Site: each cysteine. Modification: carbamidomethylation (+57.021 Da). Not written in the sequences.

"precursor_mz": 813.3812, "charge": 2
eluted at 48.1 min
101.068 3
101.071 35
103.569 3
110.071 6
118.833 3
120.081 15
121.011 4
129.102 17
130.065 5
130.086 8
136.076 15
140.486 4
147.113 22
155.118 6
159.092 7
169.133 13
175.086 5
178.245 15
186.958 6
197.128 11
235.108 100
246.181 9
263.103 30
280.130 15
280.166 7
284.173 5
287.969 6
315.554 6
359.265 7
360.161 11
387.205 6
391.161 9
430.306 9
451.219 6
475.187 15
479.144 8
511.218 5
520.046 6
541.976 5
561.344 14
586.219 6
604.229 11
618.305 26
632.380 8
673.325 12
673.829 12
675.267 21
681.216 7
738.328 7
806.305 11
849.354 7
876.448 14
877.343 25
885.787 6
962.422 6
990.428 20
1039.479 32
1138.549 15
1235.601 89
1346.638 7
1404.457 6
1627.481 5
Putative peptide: DFQPVM(+15.99)DEAM(+15.99)ALVK
Conf.: confident, 99%
Next best: none
Mods: oxidation on M6 and oxidation on M10
Formula: C70H112N16O24S2
Calculated monoisotopic mass: 1624.7477 Da
Error: +0.1 ppm
Explained intensity: 57%
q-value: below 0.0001
Protein: Phosphoserine aminotransferase (serC, A0A2D3L5L3)
Residues: 44-57
Protein's organism: Prevotella intermedia
Precursor neutral mass: 1624.748 Da
Identified fragments:
* 101.071 = imm(Q)
* 120.081 = imm(F)
* 129.102 = y(1)-H2O
* 130.086 = y(1)-NH3
* 147.113 = y(1)
* 169.133 = int(PV-CO)
* 197.128 = int(PV)
* 235.108 = a(2)
* 246.181 = y(2)
* 263.103 = b(2)
* 359.265 = y(3)
* 391.161 = b(3)
* 430.306 = y(4)
* 618.305 = y(11)^2+
* 673.325 = y(12)-H2O^2+
* 673.829 = y(12)-H2O^2+ iso1
* 1039.479 = y(9)
* 1138.549 = y(10)
* 1235.601 = y(11)
* 1346.638 = y(12)-NH3

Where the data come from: The sample was taken from Prevotella intermedia ATCC 25611 = DSM 20706. Sample details: strain: ATCC 25611. Proteolysis: trypsin. The peptides were measured on Orbitrap Fusion Lumos.